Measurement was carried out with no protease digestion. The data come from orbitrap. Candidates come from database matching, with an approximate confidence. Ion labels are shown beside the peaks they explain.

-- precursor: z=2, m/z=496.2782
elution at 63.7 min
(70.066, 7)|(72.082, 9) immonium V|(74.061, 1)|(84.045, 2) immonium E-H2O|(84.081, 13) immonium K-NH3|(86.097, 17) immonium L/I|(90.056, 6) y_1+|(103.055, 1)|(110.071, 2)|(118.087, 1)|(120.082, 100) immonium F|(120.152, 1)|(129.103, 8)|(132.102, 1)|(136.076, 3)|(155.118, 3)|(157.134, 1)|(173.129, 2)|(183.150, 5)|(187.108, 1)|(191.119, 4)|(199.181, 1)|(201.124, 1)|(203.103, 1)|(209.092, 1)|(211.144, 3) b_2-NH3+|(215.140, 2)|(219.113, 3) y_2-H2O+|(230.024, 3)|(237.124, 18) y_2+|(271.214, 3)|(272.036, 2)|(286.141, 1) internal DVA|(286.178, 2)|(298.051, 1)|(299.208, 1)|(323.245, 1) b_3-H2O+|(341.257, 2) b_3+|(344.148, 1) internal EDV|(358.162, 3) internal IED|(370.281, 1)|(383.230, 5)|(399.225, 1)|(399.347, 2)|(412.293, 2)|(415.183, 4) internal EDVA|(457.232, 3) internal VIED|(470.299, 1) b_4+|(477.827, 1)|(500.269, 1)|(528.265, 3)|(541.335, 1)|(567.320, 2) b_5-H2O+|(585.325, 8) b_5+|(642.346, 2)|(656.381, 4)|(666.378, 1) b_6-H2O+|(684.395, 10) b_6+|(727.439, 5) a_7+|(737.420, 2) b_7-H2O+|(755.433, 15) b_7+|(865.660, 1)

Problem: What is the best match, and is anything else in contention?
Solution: KVIEDVAFA (confidence 99%)

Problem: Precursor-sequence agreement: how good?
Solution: We calculate m/z 496.2766, so the error is +3.3 ppm.

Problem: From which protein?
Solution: Helicase-like transcription factor (HLTF, Q14527), residues 433 to 441.

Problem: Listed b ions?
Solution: b3, b4, b5, b6 and b7.